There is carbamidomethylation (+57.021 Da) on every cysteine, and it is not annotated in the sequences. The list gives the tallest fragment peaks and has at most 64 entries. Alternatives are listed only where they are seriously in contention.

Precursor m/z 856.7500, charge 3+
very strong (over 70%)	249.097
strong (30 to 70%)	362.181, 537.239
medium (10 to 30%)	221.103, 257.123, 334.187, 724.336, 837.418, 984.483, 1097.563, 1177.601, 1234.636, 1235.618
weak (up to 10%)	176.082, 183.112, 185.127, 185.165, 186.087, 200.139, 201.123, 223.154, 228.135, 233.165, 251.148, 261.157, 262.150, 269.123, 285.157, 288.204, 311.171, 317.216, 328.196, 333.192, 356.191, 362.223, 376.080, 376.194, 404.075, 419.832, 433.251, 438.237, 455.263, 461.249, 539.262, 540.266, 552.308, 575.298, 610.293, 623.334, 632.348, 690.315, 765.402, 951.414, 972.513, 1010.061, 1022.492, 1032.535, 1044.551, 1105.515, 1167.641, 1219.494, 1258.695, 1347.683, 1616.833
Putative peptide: Q[Deamidated]HIVNDMNPGNLHLFINAYNSR
Certainty: moderate, 75%
Competing matches: QHIVNDMNPGN[Deamidated]LHLFINAYNSR (very low, 10%)
Same sequence; the site is what is uncertain.
Protein's organism: Homo sapiens | Measured neutral mass: 2567.228 Da
Ion assignments (top candidate): 186.087 (internal NA); 200.139 (internal NL-CO); 223.154 (internal HI-CO); 228.135 (internal NL); 233.165 (internal LF-CO); 249.097 (b_2-H2O); 251.148 (internal HI); 261.157 (internal LF); 262.150 (y_2); 269.123 (internal NPG); 285.157 (internal GNL); 362.181 (b_3-H2O); 376.194 (y_3); 461.249 (b_4-H2O); 539.262 (y_4); 575.298 (b_5-H2O); 610.293 (y_5); 632.348 (internal PGNLHL); 690.315 (b_6-H2O); 724.336 (y_6); 837.418 (y_7); 984.483 (y_8); 1097.563 (y_9); 1234.636 (y_10)

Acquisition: The sample was obtained from Homo sapiens. Conditions of this sample: material: eutopic endometrial stromal cells; clinical group: control (no endometriosis); method: SILAC spike-in standard, Q Exactive LC-MS/MS. Peptides were produced with trypsin as the protease. The experiment used HCD for fragmentation.